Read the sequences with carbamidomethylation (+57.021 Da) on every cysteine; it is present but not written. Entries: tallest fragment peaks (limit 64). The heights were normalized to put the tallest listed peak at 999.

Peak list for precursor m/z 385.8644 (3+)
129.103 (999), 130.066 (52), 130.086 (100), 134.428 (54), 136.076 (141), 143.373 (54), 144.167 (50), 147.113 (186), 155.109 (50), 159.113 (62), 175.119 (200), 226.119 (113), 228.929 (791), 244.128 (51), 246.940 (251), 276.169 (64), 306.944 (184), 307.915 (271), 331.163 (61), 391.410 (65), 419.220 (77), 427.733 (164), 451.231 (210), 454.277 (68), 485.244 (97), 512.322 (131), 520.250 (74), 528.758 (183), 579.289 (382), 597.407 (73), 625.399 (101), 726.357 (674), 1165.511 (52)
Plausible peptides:
#1 VSDKFQFER, 99%
Mass error: -0.6 ppm
Matched intensity: 38%
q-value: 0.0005
Observed mass: 1154.571 Da
Identified fragments: 726.357 = y5 | 579.289 = y4 | 451.231 = y3 | 175.119 = y1 | 528.758 = y8 2+ | 427.733 = y6 2+ | 226.119 = y3 2+ | 485.244 = y7 2+ | 419.220 = y6-NH3 2+ | 520.250 = y8-NH3 2+ | 159.113 = a2 | 331.163 = internal SDK

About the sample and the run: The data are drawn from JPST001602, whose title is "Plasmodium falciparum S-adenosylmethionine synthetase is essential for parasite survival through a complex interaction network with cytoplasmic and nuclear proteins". The sample: organism: Plasmodium falciparum; strain: NF54; extract: streptavidin pull-down of biotinylated proteins; method: nanoLC-MS/MS Orbitrap Exploris 480 DDA positive mode. Proteins were digested with trypsin. Method used for fragmentation: HCD.